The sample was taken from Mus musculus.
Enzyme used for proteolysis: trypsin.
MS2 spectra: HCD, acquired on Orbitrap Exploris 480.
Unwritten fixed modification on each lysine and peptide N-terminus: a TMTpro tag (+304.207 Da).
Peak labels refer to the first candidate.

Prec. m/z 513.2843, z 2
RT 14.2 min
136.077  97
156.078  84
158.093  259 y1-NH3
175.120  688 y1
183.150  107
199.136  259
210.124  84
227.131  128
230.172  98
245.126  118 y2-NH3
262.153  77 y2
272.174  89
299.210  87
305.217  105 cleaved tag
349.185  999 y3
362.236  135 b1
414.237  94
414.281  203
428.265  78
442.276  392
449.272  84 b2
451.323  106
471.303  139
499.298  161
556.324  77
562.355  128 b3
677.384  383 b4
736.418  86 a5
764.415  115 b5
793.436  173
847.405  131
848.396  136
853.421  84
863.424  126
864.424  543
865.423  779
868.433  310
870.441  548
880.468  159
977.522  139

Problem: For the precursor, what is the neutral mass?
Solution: Result 1024.554 Da; calc: (m/z − 1.00728) × 2.

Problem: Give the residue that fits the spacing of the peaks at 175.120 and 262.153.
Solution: Difference 87.033, in line with serine (S) (residue mass 87.032).

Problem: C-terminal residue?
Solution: R (arginine).

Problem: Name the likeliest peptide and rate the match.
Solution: GSLDSSR
Match probability: 99%

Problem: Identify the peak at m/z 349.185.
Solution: m/z 349.185 is labelled y3, which refers to the last 3 residues (SSR), charge 1+.

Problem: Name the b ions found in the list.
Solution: b1, b2, b3, b4 and b5.